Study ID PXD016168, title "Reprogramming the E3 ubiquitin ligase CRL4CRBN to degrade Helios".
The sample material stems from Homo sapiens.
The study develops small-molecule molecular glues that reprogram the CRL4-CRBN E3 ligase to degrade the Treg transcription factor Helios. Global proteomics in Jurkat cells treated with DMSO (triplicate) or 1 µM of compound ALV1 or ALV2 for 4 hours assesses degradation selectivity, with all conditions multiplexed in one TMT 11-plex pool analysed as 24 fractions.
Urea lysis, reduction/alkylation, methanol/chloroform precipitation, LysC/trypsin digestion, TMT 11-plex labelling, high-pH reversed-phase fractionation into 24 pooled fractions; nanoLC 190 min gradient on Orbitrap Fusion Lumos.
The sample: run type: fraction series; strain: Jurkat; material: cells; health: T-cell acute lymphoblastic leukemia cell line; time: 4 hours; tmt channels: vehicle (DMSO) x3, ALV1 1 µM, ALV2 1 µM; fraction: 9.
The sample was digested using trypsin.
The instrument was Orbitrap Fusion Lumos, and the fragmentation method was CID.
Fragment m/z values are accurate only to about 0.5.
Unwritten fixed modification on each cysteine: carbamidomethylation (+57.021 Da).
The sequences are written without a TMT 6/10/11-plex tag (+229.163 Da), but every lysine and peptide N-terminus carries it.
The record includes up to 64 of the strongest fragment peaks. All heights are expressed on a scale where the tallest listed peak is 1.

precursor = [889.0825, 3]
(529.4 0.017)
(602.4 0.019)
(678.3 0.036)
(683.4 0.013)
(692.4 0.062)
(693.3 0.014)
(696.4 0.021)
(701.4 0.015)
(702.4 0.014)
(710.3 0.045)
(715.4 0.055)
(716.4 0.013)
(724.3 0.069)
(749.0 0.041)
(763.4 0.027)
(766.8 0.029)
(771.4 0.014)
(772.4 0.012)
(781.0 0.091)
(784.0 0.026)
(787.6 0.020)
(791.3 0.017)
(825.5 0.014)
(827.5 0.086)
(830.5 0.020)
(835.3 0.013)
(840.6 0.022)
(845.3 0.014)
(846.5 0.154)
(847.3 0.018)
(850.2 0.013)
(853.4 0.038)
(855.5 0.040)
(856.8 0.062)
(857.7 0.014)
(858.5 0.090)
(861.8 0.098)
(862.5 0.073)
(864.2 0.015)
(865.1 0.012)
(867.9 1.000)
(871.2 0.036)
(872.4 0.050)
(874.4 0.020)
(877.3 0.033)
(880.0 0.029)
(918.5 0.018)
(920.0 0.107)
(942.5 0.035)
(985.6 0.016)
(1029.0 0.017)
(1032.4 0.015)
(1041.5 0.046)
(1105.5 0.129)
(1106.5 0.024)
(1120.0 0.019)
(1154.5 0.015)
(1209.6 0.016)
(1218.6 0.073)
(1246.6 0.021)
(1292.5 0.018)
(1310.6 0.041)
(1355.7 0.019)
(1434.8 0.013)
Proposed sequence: TATVGGAMM[Oxidation]GSTHIYDMSTVM[Oxidation]SR - 95%
Mods: oxidation on M9 and oxidation on M21 | Molecular formula: C106[13C]4H182N29[15N]O38S4 | Calculated mass: 2664.2219 Da | Error: +1.4 ppm | Protein match: Splicing factor 3B subunit 2 (SF3B2, Q13435) | Position in protein: 792-814 | Precursor neutral mass: 2664.226 Da
Assignments:
(529.4 0.017) n/a
(602.4 0.019) n/a
(678.3 0.036) n/a
(683.4 0.013) n/a
(692.4 0.062) n/a
(693.3 0.014) n/a
(696.4 0.021) y6
(701.4 0.015) n/a
(702.4 0.014) n/a
(710.3 0.045) n/a
(715.4 0.055) b13-H2O^2+
(716.4 0.013) n/a
(724.3 0.069) b13^2+
(749.0 0.041) n/a
(763.4 0.027) y13-H2O^2+
(766.8 0.029) n/a
(771.4 0.014) n/a
(772.4 0.012) n/a
(781.0 0.091) b14^2+
(784.0 0.026) n/a
(787.6 0.020) n/a
(791.3 0.017) n/a
(825.5 0.014) n/a
(827.5 0.086) y7
(830.5 0.020) n/a
(835.3 0.013) n/a
(840.6 0.022) n/a
(845.3 0.014) n/a
(846.5 0.154) n/a
(847.3 0.018) n/a
(850.2 0.013) n/a
(853.4 0.038) n/a
(855.5 0.040) n/a
(856.8 0.062) n/a
(857.7 0.014) n/a
(858.5 0.090) n/a
(861.8 0.098) n/a
(862.5 0.073) n/a
(864.2 0.015) n/a
(865.1 0.012) n/a
(867.9 1.000) n/a
(871.2 0.036) n/a
(872.4 0.050) n/a
(874.4 0.020) n/a
(877.3 0.033) n/a
(880.0 0.029) n/a
(918.5 0.018) n/a
(920.0 0.107) b16^2+
(942.5 0.035) y8
(985.6 0.016) n/a
(1029.0 0.017) n/a
(1032.4 0.015) n/a
(1041.5 0.046) n/a
(1105.5 0.129) y9
(1106.5 0.024) y9 M+1
(1120.0 0.019) n/a
(1154.5 0.015) n/a
(1209.6 0.016) b11
(1218.6 0.073) y10
(1246.6 0.021) n/a
(1292.5 0.018) n/a
(1310.6 0.041) b12
(1355.7 0.019) y11
(1434.8 0.013) n/a